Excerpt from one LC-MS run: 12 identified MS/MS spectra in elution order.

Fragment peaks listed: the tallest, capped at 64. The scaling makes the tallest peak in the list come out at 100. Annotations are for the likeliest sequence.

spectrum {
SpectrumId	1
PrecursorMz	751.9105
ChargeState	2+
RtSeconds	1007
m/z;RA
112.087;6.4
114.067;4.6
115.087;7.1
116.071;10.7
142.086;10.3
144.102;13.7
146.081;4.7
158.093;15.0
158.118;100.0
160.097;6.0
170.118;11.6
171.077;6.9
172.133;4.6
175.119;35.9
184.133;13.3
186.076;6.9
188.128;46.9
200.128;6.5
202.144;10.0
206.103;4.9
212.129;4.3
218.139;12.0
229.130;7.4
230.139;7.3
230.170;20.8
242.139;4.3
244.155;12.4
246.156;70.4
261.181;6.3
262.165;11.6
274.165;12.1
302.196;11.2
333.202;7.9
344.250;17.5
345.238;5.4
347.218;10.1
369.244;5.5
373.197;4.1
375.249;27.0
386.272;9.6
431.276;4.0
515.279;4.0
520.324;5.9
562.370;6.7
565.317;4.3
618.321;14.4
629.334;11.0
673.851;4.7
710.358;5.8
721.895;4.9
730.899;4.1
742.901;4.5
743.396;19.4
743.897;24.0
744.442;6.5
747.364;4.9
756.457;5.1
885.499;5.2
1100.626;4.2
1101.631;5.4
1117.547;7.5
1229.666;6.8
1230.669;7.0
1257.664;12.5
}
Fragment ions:
| m/z | ion |
|---|---|
| 175.119 | y1 |
| 246.156 | y2 |
| 618.321 | y6 |
| 747.364 | y7 |
| 1117.547 | y10 |
| 386.272 | b1 |
| 756.457 | b4 |
| 885.499 | b5 |
| 515.279 | b7²⁺ |
| 1257.664 | b9 |
| 629.334 | b9²⁺ |
| 158.093 | y1-NH3 |
| 229.130 | y2-NH3 |
| 1229.666 | a9 |
| 742.901 | precursor-H2O²⁺ |
| 743.396 | precursor-NH3²⁺ |
| 112.087 | Imm-R-NH3 |
| 230.170 | whole tag |
| 743.897 | precursor-NH3²⁺+i |
| 1230.669 | a9+i |
Call: [TMT6plex]-RLQEEGSVEAR
Assignment confidence: secure, 99%
Also possible: none found

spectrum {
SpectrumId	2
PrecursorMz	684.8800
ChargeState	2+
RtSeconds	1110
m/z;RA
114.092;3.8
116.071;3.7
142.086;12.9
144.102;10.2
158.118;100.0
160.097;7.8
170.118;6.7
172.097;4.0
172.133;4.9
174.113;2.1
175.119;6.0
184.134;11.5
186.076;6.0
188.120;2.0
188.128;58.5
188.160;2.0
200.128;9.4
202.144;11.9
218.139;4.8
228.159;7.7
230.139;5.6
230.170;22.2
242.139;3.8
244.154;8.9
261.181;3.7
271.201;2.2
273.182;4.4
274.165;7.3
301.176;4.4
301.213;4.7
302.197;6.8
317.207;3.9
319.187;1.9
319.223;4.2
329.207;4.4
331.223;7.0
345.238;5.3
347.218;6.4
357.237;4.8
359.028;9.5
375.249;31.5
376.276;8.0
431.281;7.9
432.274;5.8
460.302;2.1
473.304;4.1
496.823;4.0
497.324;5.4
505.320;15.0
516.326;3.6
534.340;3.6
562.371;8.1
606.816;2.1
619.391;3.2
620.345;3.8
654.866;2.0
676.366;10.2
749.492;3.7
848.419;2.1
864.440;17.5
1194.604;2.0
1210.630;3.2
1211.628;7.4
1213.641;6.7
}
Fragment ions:
| m/z | ion |
|---|---|
| 376.276 | y1 |
| 505.320 | y2 |
| 620.345 | y3 |
| 317.207 | b1 |
| 473.304 | b2 |
| 864.440 | b5 |
| 676.366 | precursor-NH3²⁺ |
| 230.170 | whole tag |
Call: [TMT6plex]-SRFEDEK[TMT6plex]
Assignment confidence: probable, 90%
Also possible: none found

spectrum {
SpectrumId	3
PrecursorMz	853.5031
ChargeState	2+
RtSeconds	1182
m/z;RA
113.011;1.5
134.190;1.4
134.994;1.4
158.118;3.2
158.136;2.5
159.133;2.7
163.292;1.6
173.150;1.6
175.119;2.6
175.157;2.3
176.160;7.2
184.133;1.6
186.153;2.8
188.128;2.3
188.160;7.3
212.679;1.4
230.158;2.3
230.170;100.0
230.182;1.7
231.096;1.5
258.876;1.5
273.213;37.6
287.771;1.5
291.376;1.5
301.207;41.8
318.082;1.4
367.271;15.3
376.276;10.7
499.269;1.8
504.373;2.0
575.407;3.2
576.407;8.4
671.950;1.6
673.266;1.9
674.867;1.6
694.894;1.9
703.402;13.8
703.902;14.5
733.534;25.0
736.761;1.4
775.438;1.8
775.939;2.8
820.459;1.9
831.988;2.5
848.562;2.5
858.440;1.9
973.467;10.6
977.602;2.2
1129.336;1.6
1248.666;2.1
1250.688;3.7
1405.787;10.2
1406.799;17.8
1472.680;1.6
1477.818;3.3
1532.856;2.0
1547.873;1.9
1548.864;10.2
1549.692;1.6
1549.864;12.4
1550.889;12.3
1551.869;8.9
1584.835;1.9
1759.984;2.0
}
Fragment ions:
| m/z | ion |
|---|---|
| 376.276 | y1 |
| 733.534 | y2 |
| 848.562 | y3 |
| 977.602 | y4 |
| 1405.787 | y8 |
| 703.402 | y8²⁺ |
| 301.207 | b1 |
| 858.440 | b6 |
| 973.467 | b7 |
| 694.894 | y8-NH3²⁺ |
| 273.213 | a1 |
| 673.266 | PTTEED internal |
| 230.170 | whole tag |
| 703.902 | y8²⁺+i |
Call: [TMT6plex]-APTTEEDK[TMT6plex]K[TMT6plex]
Assignment confidence: secure, 98%
Also possible: none found

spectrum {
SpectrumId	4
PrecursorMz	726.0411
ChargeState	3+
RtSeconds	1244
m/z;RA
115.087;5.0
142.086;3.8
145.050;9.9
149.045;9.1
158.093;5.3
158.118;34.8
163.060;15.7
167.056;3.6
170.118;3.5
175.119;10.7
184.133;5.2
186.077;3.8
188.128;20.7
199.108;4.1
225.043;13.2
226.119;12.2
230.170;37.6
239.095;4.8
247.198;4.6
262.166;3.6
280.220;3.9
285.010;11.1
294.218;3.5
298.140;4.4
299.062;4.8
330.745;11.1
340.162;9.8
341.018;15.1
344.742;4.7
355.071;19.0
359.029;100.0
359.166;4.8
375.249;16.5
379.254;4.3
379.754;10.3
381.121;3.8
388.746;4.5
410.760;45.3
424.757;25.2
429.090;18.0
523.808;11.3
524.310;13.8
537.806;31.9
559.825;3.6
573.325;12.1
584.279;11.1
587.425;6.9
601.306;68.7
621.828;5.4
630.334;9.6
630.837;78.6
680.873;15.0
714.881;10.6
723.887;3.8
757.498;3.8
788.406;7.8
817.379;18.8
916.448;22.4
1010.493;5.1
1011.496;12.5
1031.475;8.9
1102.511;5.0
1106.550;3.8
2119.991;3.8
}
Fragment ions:
| m/z | ion |
|---|---|
| 175.119 | y1 |
| 601.306 | y5 |
| 817.379 | y7 |
| 916.448 | y8 |
| 1031.475 | y9 |
| 1102.511 | y10 |
| 587.425 | b1 |
| 294.218 | b1²⁺ |
| 344.742 | b2²⁺ |
| 424.757 | b3²⁺ |
| 537.806 | b5²⁺ |
| 573.325 | b6²⁺ |
| 630.837 | b7²⁺ |
| 723.887 | b9²⁺ |
| 788.406 | b10²⁺ |
| 158.093 | y1-NH3 |
| 359.166 | y3-NH3 |
| 584.279 | y5-NH3 |
| 621.828 | b7-H2O²⁺ |
| 714.881 | b9-H2O²⁺ |
| 298.140 | PEA internal |
| 340.162 | PQN internal |
| 230.170 | whole tag |
Call: [TMT6plex]-K[TMT6plex]TC[Carbamidomethyl]PEADVSEPQNSR
Assignment confidence: secure, 99%
Also possible: none found

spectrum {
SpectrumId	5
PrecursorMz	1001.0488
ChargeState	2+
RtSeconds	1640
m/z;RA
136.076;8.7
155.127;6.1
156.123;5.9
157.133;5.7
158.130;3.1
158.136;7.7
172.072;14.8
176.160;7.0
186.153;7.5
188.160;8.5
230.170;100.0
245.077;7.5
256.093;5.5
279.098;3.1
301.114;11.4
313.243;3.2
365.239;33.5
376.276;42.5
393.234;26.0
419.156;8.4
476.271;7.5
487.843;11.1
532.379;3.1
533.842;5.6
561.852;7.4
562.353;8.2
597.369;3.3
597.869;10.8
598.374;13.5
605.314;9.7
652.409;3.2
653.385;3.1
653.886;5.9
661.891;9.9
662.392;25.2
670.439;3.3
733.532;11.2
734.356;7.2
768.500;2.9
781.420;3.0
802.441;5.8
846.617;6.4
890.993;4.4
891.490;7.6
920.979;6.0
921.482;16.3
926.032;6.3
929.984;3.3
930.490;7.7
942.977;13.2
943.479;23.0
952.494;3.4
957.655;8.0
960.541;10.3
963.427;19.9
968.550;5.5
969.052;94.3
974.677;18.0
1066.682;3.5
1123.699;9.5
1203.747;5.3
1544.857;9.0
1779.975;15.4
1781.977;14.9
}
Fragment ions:
| m/z | ion |
|---|---|
| 376.276 | y1 |
| 733.532 | y2 |
| 846.617 | y3 |
| 974.677 | y4 |
| 1203.747 | y6 |
| 393.234 | b1 |
| 957.655 | y4-NH3 |
| 476.271 | b2-CH4SO |
| 605.314 | b3-CH4SO |
| 734.356 | b4-CH4SO |
| 963.427 | b6-CH4SO |
| 365.239 | a1 |
| 969.052 | precursor-CH4SO²⁺ |
| 136.076 | Imm-Y |
| 230.170 | whole tag |
Call: [TMT6plex]-YM[Oxidation]EENDQLK[TMT6plex]K[TMT6plex]
Assignment confidence: secure, 99%
Also possible: none found

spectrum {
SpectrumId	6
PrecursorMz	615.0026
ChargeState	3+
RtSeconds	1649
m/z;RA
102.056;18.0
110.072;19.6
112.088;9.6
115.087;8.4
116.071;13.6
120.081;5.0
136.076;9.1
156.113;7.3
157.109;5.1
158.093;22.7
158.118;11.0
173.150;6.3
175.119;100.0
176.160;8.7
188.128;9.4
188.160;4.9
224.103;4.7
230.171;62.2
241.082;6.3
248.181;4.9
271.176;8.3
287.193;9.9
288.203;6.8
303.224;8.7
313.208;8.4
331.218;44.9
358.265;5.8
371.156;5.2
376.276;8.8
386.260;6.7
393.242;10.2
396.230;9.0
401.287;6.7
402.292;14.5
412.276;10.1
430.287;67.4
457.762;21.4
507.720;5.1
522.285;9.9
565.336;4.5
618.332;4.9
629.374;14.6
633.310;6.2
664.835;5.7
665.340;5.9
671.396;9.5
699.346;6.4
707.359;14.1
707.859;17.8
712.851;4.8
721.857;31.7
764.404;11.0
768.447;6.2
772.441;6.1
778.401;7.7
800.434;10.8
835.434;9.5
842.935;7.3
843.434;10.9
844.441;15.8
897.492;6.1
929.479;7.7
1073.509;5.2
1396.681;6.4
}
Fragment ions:
| m/z | ion |
|---|---|
| 175.119 | y1 |
| 288.203 | y2 |
| 401.287 | y3 |
| 629.374 | y5 |
| 393.242 | y6²⁺ |
| 457.762 | y7²⁺ |
| 522.285 | y8²⁺ |
| 707.359 | y12²⁺ |
| 331.218 | b1 |
| 430.287 | b2 |
| 671.396 | b5 |
| 800.434 | b6 |
| 929.479 | b7 |
| 664.835 | b10²⁺ |
| 721.857 | b11²⁺ |
| 778.401 | b12²⁺ |
| 157.109 | y1-H2O |
| 158.093 | y1-NH3 |
| 271.176 | y2-NH3 |
| 768.447 | y6-NH3 |
| 897.492 | y7-NH3 |
| 1396.681 | y12-NH3 |
| 412.276 | b2-H2O |
| 712.851 | b11-H2O²⁺ |
| 303.224 | a1 |
| 402.292 | a2 |
| 772.441 | a6 |
| 371.156 | PSGE internal |
| 102.056 | Imm-E |
| 112.088 | Imm-R-NH3 |
| 230.171 | whole tag |
| 665.340 | b10²⁺+i |
| 707.859 | y12²⁺+i |
Call: [TMT6plex]-TVPSGEEERNNILR
Assignment confidence: secure, 99%
Also possible: none found

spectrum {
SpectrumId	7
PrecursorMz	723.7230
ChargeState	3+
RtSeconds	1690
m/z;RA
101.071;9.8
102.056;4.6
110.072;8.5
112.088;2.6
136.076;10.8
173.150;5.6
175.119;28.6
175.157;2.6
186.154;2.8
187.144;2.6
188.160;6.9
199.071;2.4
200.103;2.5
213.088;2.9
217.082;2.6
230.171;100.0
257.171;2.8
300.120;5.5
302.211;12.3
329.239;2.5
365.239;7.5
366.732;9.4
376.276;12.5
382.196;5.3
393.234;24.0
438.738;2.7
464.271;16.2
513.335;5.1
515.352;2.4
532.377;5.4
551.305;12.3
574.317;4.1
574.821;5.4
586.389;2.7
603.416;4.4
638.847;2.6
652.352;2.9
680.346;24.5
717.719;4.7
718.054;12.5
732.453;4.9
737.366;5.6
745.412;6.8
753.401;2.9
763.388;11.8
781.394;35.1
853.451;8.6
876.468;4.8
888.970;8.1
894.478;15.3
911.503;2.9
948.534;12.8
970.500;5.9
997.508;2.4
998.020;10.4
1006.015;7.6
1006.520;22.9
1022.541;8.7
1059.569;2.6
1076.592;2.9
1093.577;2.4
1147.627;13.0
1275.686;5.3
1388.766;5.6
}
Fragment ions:
| m/z | ion |
|---|---|
| 175.119 | y1 |
| 532.377 | y2 |
| 603.416 | y3 |
| 302.211 | y3²⁺ |
| 732.453 | y4 |
| 366.732 | y4²⁺ |
| 948.534 | y6 |
| 1076.592 | y7 |
| 1147.627 | y8 |
| 574.317 | y8²⁺ |
| 1275.686 | y9 |
| 1388.766 | y10 |
| 745.412 | y11²⁺ |
| 853.451 | y13²⁺ |
| 888.970 | y14²⁺ |
| 393.234 | b1 |
| 464.271 | b2 |
| 551.305 | b3 |
| 680.346 | b4 |
| 781.394 | b5 |
| 894.478 | b6 |
| 1022.541 | b7 |
| 1093.577 | b8 |
| 998.020 | b14²⁺ |
| 515.352 | y2-NH3 |
| 586.389 | y3-NH3 |
| 1059.569 | y7-NH3 |
| 763.388 | b5-H2O |
| 876.468 | b6-H2O |
| 365.239 | a1 |
| 652.352 | a4 |
| 753.401 | a5 |
| 717.719 | precursor-H2O³⁺ |
| 718.054 | precursor-NH3³⁺ |
| 199.071 | SE-H2O internal |
| 200.103 | QA internal |
| 217.082 | SE internal |
| 101.071 | Imm-Q |
| 102.056 | Imm-E |
| 112.088 | Imm-R-NH3 |
| 136.076 | Imm-Y |
| 230.171 | whole tag |
| 574.821 | y8²⁺+i |
Call: [TMT6plex]-YASETLQAQSEEAK[TMT6plex]R
Assignment confidence: secure, 99%
Also possible: none found

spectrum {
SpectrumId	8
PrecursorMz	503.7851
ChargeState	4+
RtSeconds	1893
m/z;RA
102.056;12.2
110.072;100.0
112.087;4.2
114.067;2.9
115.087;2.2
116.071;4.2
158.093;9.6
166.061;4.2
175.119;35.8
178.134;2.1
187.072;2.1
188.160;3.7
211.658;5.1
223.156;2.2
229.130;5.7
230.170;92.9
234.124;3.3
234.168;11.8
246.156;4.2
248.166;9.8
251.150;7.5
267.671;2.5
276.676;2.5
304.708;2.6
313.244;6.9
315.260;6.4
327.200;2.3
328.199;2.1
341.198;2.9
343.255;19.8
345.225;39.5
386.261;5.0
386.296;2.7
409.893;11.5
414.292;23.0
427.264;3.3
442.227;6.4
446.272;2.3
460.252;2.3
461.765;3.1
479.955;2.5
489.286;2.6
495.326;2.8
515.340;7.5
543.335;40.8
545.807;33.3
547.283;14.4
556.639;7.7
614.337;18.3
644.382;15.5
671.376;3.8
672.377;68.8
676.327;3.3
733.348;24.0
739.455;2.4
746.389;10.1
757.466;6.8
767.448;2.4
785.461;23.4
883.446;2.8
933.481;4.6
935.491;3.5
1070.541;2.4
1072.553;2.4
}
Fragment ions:
| m/z | ion |
|---|---|
| 175.119 | y1 |
| 246.156 | y2 |
| 345.225 | y3 |
| 460.252 | y4 |
| 547.283 | y5 |
| 676.327 | y6 |
| 733.348 | y7 |
| 545.807 | y8²⁺ |
| 614.337 | y9²⁺ |
| 409.893 | y9³⁺ |
| 343.255 | b1 |
| 414.292 | b2 |
| 543.335 | b3 |
| 672.377 | b4 |
| 785.461 | b5 |
| 461.765 | b6²⁺ |
| 427.264 | b7³⁺ |
| 446.272 | b8³⁺ |
| 489.286 | b9³⁺ |
| 556.639 | b11³⁺ |
| 158.093 | y1-NH3 |
| 229.130 | y2-NH3 |
| 328.199 | y3-NH3 |
| 767.448 | b5-H2O |
| 315.260 | a1 |
| 386.296 | a2 |
| 515.340 | a3 |
| 644.382 | a4 |
| 757.466 | a5 |
| 671.376 | precursor³⁺ |
| 187.072 | GE internal |
| 223.156 | LH-CO internal |
| 251.150 | LH internal |
| 495.326 | HK[TMT6plex] internal |
| 102.056 | Imm-E |
| 110.072 | Imm-H |
| 112.087 | Imm-R-NH3 |
| 230.170 | whole tag |
Call: [TMT6plex]-LAEELHK[TMT6plex]GESDVAR
Assignment confidence: secure, 99%
Also possible: none found

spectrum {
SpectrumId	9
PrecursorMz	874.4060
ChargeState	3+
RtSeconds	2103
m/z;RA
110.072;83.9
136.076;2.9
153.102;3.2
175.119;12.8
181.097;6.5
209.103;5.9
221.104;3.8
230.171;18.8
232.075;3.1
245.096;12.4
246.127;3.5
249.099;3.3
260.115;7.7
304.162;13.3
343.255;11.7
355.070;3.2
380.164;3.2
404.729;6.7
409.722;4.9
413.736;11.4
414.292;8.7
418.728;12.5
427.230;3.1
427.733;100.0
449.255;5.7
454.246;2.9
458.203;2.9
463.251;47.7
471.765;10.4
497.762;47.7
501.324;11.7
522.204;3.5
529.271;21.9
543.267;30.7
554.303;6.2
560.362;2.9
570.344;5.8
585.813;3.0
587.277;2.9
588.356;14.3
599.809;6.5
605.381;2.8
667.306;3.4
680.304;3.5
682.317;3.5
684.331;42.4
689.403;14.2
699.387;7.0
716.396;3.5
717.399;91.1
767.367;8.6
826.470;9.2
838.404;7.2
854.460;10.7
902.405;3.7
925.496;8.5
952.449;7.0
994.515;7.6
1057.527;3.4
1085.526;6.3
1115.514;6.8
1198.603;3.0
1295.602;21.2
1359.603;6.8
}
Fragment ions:
| m/z | ion |
|---|---|
| 175.119 | y1 |
| 304.162 | y2 |
| 587.277 | y5 |
| 684.331 | y6 |
| 902.405 | y8 |
| 343.255 | b1 |
| 414.292 | b2 |
| 501.324 | b3 |
| 588.356 | b4 |
| 717.399 | b5 |
| 854.460 | b6 |
| 427.733 | b6²⁺ |
| 925.496 | b7 |
| 463.251 | b7²⁺ |
| 1085.526 | b8 |
| 543.267 | b8²⁺ |
| 1198.603 | b9 |
| 599.809 | b9²⁺ |
| 667.306 | y6-NH3 |
| 767.367 | y7-CH4SO |
| 838.404 | y8-CH4SO |
| 952.449 | y9-CH4SO |
| 1115.514 | y10-CH4SO |
| 1359.603 | y12-CH4SO |
| 570.344 | b4-H2O |
| 699.387 | b5-H2O |
| 418.728 | b6-H2O²⁺ |
| 454.246 | b7-H2O²⁺ |
| 560.362 | a4 |
| 689.403 | a5 |
| 1057.527 | a8 |
| 209.103 | HA internal |
| 232.075 | AC[Carbamidomethyl] internal |
| 245.096 | PM[Oxidation] internal |
| 522.204 | PM[Oxidation]YN internal |
| 110.072 | Imm-H |
| 136.076 | Imm-Y |
| 230.171 | whole tag |
Call: [TMT6plex]-LASSEHAC[Carbamidomethyl]LPM[Oxidation]YNAM[Oxidation]PGPEER
Assignment confidence: secure, 99%
Also possible: none found

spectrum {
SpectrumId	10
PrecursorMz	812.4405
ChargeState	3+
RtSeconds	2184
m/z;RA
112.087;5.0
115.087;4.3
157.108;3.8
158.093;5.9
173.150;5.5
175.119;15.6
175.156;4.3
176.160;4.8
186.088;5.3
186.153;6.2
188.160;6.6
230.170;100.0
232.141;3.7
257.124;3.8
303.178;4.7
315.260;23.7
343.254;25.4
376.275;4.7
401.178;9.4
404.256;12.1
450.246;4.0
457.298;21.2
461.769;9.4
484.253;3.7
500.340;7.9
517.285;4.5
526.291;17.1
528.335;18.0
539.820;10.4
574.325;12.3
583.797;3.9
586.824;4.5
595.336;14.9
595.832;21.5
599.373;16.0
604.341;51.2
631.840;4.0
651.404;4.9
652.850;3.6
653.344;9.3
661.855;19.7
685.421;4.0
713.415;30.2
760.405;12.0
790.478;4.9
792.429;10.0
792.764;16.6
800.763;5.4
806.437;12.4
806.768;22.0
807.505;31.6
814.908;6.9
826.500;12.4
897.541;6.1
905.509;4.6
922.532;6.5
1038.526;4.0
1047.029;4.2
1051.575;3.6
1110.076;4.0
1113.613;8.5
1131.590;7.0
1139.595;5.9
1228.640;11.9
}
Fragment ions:
| m/z | ion |
|---|---|
| 175.119 | y1 |
| 232.141 | y2 |
| 303.178 | y3 |
| 450.246 | y4 |
| 807.505 | y5 |
| 404.256 | y5²⁺ |
| 922.532 | y6 |
| 461.769 | y6²⁺ |
| 539.820 | y7²⁺ |
| 604.341 | y8²⁺ |
| 661.855 | y9²⁺ |
| 1047.029 | y17²⁺ |
| 343.254 | b1 |
| 457.298 | b2 |
| 528.335 | b3 |
| 599.373 | b4 |
| 713.415 | b5 |
| 826.500 | b6 |
| 897.541 | b7 |
| 1113.613 | b9 |
| 1228.640 | b10 |
| 814.908 | b13²⁺ |
| 157.108 | y1-H2O |
| 158.093 | y1-NH3 |
| 790.478 | y5-NH3 |
| 905.509 | y6-NH3 |
| 595.336 | y8-H2O²⁺ |
| 595.832 | y8-NH3²⁺ |
| 652.850 | y9-H2O²⁺ |
| 653.344 | y9-NH3²⁺ |
| 1038.526 | y17-NH3²⁺ |
| 315.260 | a1 |
| 500.340 | a3 |
| 685.421 | a5 |
| 806.437 | precursor-H2O³⁺ |
| 806.768 | precursor-NH3³⁺ |
| 186.088 | NA internal |
| 257.124 | NAA internal |
| 401.178 | DER internal |
| 112.087 | Imm-R-NH3 |
| 230.170 | whole tag |
Call: [TMT6plex]-INAANIATDDERDK[TMT6plex]FAGR
Assignment confidence: secure, 99%
Also possible: none found

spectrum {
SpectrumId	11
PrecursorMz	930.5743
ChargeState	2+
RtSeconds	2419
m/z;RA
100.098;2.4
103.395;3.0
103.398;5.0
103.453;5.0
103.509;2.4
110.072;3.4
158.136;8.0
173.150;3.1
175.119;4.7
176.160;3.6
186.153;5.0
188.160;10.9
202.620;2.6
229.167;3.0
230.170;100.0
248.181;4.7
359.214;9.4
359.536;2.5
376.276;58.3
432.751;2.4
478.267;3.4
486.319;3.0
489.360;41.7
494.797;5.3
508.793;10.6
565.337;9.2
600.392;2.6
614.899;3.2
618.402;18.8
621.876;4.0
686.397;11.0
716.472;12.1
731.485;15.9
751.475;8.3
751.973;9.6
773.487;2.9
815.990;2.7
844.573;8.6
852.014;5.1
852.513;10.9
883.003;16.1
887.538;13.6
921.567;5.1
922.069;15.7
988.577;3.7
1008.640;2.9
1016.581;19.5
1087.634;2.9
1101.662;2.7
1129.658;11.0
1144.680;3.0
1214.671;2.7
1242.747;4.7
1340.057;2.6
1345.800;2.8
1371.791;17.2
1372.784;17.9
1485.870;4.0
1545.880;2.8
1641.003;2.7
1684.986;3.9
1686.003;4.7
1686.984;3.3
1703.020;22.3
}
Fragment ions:
| m/z | ion |
|---|---|
| 376.276 | y1 |
| 489.360 | y2 |
| 618.402 | y3 |
| 731.485 | y4 |
| 844.573 | y5 |
| 1144.680 | y8 |
| 751.475 | y9²⁺ |
| 359.214 | b1 |
| 716.472 | b2 |
| 773.487 | b3 |
| 887.538 | b4 |
| 1016.581 | b5 |
| 508.793 | b5²⁺ |
| 1129.658 | b6 |
| 565.337 | b6²⁺ |
| 1242.747 | b7 |
| 621.876 | b7²⁺ |
| 1371.791 | b8 |
| 686.397 | b8²⁺ |
| 600.392 | y3-H2O |
| 1101.662 | a6 |
| 921.567 | precursor-H2O²⁺ |
| 922.069 | precursor-NH3²⁺ |
| 230.170 | whole tag |
| 751.973 | y9²⁺+i |
| 1372.784 | b8+i |
Call: [TMT6plex]-EK[TMT6plex]GNEILELK[TMT6plex]
Assignment confidence: secure, 99%
Also possible: none found

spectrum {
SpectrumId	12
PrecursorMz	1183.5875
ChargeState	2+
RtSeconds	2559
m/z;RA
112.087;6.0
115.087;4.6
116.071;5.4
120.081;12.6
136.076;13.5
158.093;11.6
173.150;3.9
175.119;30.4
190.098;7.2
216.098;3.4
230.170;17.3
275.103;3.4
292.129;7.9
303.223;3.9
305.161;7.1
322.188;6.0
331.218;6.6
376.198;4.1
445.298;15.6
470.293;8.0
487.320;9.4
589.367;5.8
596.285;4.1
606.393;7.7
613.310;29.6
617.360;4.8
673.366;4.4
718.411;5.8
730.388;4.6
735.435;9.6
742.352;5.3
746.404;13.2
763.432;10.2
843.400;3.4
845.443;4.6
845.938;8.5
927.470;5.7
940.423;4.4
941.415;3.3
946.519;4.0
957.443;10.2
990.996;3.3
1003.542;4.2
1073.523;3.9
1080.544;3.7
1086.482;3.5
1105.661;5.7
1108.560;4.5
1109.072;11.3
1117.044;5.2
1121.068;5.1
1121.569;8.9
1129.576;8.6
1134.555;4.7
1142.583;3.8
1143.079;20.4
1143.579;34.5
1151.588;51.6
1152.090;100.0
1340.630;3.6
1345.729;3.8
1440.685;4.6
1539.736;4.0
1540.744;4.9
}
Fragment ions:
| m/z | ion |
|---|---|
| 175.119 | y1 |
| 322.188 | y2 |
| 613.310 | y4 |
| 742.352 | y5 |
| 843.400 | y6 |
| 957.443 | y7 |
| 1086.482 | y8 |
| 940.423 | y15²⁺ |
| 331.218 | b1 |
| 487.320 | b2 |
| 763.432 | b4 |
| 158.093 | y1-NH3 |
| 305.161 | y2-NH3 |
| 596.285 | y4-NH3 |
| 1440.685 | y12-CH4SO |
| 1539.736 | y13-CH4SO |
| 470.293 | b2-NH3 |
| 617.360 | b3-NH3 |
| 746.404 | b4-NH3 |
| 946.519 | b6-NH3 |
| 1003.542 | b7-NH3 |
| 1345.729 | b10-CH4SO |
| 303.223 | a1 |
| 606.393 | a3 |
| 735.435 | a4 |
| 1151.588 | precursor-CH4SO²⁺ |
| 112.087 | Imm-R-NH3 |
| 120.081 | Imm-F |
| 136.076 | Imm-Y |
| 230.170 | whole tag |
| 1152.090 | precursor-CH4SO²⁺+i |
| 1540.744 | y13-CH4SO+i |
Call: [TMT6plex]-TRFEVTGLM[Oxidation]ENTEYQFR
Assignment confidence: secure, 99%
Also possible: none found

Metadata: Source organism: Mus musculus. Sample conditions: strain: C57BL/6 background; material: tibialis anterior muscle; health: mixed: healthy and Duchenne muscular dystrophy models; time: 16 weeks of age; multiplexed genotypes: wild type, mdx, mdx52 (3 mice each); fraction: IEF fraction 67. The protein sample was treated with trypsin for digestion. Setup: Q Exactive, HCD.